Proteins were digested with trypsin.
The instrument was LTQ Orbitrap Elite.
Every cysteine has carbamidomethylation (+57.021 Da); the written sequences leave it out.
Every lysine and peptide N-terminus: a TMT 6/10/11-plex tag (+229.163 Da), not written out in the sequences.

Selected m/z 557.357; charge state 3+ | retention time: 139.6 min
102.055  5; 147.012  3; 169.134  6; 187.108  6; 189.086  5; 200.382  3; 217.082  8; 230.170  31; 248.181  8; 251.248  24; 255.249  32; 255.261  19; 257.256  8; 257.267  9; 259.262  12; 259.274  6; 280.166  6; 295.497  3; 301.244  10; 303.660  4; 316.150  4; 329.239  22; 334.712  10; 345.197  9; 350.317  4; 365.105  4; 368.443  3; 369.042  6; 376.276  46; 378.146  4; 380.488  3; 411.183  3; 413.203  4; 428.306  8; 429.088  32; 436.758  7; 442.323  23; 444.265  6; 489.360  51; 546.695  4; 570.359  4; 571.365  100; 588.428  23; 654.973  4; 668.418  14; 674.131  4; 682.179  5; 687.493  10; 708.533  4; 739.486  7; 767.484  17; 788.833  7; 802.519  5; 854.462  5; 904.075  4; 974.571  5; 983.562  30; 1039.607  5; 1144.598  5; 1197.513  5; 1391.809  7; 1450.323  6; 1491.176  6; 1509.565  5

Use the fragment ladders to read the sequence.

Since the precursor at m/z 557.357 has charge 3+, its neutral mass is 1669.049 Da.

Series: y; read from: C-terminus; start: water plus a proton (19.018):
y1 376.276: +357.258 = K(+229.16)
y2 489.360: +113.084 = L/I
y3 588.428: +99.068 = V
y4 687.493: +99.065 = V
y5 802.519: +115.026 = D
Mass difference, last y ion to MH+: 867.54 = a gap that this step does not resolve

b ladder, read from the N-terminal end, beginning with a proton (1.007):
b1 329.239: +328.232 = V with the terminal +229.16
b2 442.323: +113.084 = L/I
b3 571.365: +129.042 = E
b4 668.418: +97.053 = P
b5 767.484: +99.066 = V
b7 983.562: +216.078 = a gap consistent with D + T, or E + S

Joining the ladders at b 767.484 and y 802.519: 101.06 = T

Assigned peptide VLEPVTDVVIK, theoretical mass 1669.043 Da. Note that the steps do not separate L from I.

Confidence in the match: near certain, 99%
Fragment assignments:
| m/z | ion |
|---|---|
| 571.37 | b3 |
| 489.36 | y2 |
| 376.28 | y1 |
| 230.17 | whole tag |
| 983.56 | b7 |
| 588.43 | y3 |
| 442.32 | b2 |
| 329.24 | b1 |
| 767.48 | b5 |
| 668.42 | b4 |
| 301.24 | a1 |
| 687.49 | y4 |
| 217.08 | int(TD) |
| 189.09 | int(TD-CO) |
| 102.06 | Imm-E |
| 802.52 | y5 |
| 413.20 | int(PVTD) |
| 316.15 | int(VTD) |